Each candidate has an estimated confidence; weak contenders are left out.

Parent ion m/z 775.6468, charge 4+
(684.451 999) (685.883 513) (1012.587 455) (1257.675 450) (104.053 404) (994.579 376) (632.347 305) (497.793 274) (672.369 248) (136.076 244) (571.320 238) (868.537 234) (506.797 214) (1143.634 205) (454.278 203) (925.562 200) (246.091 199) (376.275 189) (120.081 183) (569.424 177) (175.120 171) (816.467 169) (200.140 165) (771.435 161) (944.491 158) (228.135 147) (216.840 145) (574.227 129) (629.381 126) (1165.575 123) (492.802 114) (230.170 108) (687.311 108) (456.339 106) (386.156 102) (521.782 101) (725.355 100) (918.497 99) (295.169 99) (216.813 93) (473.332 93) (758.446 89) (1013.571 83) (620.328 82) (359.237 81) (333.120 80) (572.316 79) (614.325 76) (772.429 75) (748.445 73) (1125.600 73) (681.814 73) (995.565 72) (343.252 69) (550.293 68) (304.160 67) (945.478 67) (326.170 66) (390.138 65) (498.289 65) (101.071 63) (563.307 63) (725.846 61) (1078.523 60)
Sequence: (+229.16)-DLSSPSQYDTGVALTGLSC(+57.02)FVTPDLAR
Estimated confidence: 0.90
Molecular formula: C132[13C]4H216N33[15N]O46S; Monoisotopic mass: 3098.5433 Da; Matched intensity: 23%; Bond coverage: 9 of 26; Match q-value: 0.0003; Residues the ladder does not order: D1-S4, P5-Q7, Y8-L17, S18-C19, P23-D24, L25-A26
Peak assignments:
* 175.120 = y1
* 359.237 = y3
* 571.320 = y5
* 672.369 = y6
* 771.435 = y7
* 918.497 = y8
* 1165.575 = y10
* 632.347 = b4
* 944.491 = b7
* 228.135 = int(GVA)
* 326.170 = int(PDL)
* 101.071 = imm(Q)
* 120.081 = imm(F)
* 136.076 = imm(Y)
* 230.170 = intact tag

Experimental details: The sample material stems from Rattus norvegicus. The sample: material: adenohypophysis; multiplexed conditions: negative control and GnRH (gonadorelin) treated. Cleavage enzyme: trypsin. The peptide ions were fragmented by HCD; the mass spectrometer was Q Exactive HF.